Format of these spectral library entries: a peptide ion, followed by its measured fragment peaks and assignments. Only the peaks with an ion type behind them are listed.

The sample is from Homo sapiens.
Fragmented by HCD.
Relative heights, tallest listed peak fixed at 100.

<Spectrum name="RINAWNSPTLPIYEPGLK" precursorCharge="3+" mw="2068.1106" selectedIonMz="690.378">
<moz>147.113 159.092 171.113 183.149 200.139 211.144 228.134 268.165 321.179 374.206 414.271 421.721 455.272 458.761 503.247 511.764 512.264 525.306 543.313 641.351 706.377 755.396 814.431 819.460 824.415 842.427 916.513 1012.531 1022.523 1040.528 1125.615 1153.615</moz>
<h>5 11 7 20 9 13 5 7 3 3 58 10 10 26 12 6 6 5 5 16 28 27 13 15 7 35 100 8 39 22 15 17</h>
<ann>"y1" "immonium W" "internal GL" "internal LP-CO" "internal IN-CO" "internal LP" "internal IN" "internal PGL" "b5²⁺" "internal PIY" "y4" "b7²⁺" "b4" "y8²⁺" "internal PIYE" "b9-H2O²⁺" "b9-H2O²⁺+i" "y5-H2O" "y5" "b5" "y6" "b6" "a7" "y7" "b7-H2O" "b7" "y8" "a9" "b9-H2O" "b9" "a10" "b10"</ann>
</Spectrum>
Conf.: near certain, 99%

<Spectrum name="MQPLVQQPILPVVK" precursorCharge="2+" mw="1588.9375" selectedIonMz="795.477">
<moz>129.102 130.086 147.113 169.134 183.149 197.129 199.180 200.139 211.144 227.175 228.134 243.080 246.181 260.106 296.195 310.212 357.157 438.272 442.302 470.244 555.387 566.330 569.314 665.925 765.522 825.427 876.557 893.583 1004.613 1021.644 1120.711 1330.848</moz>
<h>34 7 30 5 44 8 15 8 69 6 17 18 18 58 6 30 6 19 78 5 7 29 7 47 100 7 22 13 18 33 23 52</h>
<ann>"y1-H2O" "y1-NH3" "y1" "internal PV-CO" "internal PL-CO" "internal PV" "internal IL-CO" "internal VQ-CO" "internal PL" "internal IL" "internal VQ" "b2-NH3" "y2" "b2" "internal PVV" "internal PLV" "b3" "internal QPLV" "y4" "b4" "y5" "internal PLVQQ" "b5" "y12²⁺" "y7" "b7" "y8-NH3" "y8" "y9-NH3" "y9" "y10" "y12"</ann>
</Spectrum>
Conf.: near certain, 99%

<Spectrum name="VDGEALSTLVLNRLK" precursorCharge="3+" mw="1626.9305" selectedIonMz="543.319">
<moz>102.055 129.102 130.086 147.113 187.108 215.103 258.108 272.124 284.087 302.098 373.135 513.318 522.333 530.341 614.395 626.400 643.424 742.492 855.576 956.625 1026.630 1043.655 1156.740 1227.782</moz>
<h>31 50 8 9 60 47 60 11 14 50 41 11 9 30 19 9 80 87 46 44 12 100 17 9</h>
<ann>"immonium E" "y1-H2O" "y1-NH3" "y1" "a2" "b2" "internal GEA" "b3" "internal DGE-H2O" "internal DGE" "internal DGEA" "y4-NH3" "y9²⁺" "y4" "y11²⁺" "y5-NH3" "y5" "y6" "y7" "y8" "y9-NH3" "y9" "y10" "y11"</ann>
</Spectrum>
Conf.: near certain, 99%